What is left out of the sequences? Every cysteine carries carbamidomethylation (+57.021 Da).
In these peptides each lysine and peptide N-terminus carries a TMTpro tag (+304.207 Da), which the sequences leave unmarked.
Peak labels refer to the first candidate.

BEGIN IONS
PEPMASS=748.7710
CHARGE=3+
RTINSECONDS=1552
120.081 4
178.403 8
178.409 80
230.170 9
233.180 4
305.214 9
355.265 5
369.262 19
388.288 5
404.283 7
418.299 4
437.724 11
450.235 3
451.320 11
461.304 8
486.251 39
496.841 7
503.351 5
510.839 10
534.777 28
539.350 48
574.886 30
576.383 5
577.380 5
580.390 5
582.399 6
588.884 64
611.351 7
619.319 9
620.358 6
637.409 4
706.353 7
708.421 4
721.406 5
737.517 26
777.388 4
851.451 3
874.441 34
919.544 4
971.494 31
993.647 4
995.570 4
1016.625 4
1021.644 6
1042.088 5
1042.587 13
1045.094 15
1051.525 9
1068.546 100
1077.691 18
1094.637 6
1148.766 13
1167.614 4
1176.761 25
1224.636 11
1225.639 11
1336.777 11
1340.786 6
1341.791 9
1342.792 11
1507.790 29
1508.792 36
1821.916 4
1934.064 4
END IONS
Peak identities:
619.319: y5
706.353: y6 +S
777.388: y7 +A
874.441: y8 +P
437.724: y8^2+
971.494: y9 +P
486.251: y9^2+
1068.546: y10 +P
534.777: y10^2+
1167.614: y11 +V
1224.636: y12 +G
1507.790: y15 +PSV
737.517: b1 +K
369.262: b1^2+
461.304: b3^2+ +PS
510.839: b4^2+ +V
1077.691: b5 +G
539.350: b5^2+
1176.761: b6 +V
588.884: b6^2+
637.409: b7^2+ +P
1051.525: y10-NH3
1148.766: a6
450.235: int(PPPAS)
305.214: whole tag
1225.639: y12 13C
1508.792: y15 13C
Sequences that fit:
1. KPSVGVPPPASPSYPR (99%)
Calculated mass: 2243.2923 Da; Source protein: NHS-like protein 3 (NHSL3, Q9P206); Protein's organism: Homo sapiens; Residues the ladder does not order: P2-S3, P12-R16

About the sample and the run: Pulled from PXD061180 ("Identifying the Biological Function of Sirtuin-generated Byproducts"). The origin of the sample is Homo sapiens. Recorded for this sample: strain: HCT116; material: cell lysate; extract: soluble fraction after 48-58 °C heat gradient; multiplexed treatments: water control, O-acetyl-ADP-ribose, ADP-ribose, nicotinamide, NAD, AMP (1 mM each). Digestion: trypsin. Instrument: Orbitrap Fusion Lumos, HCD.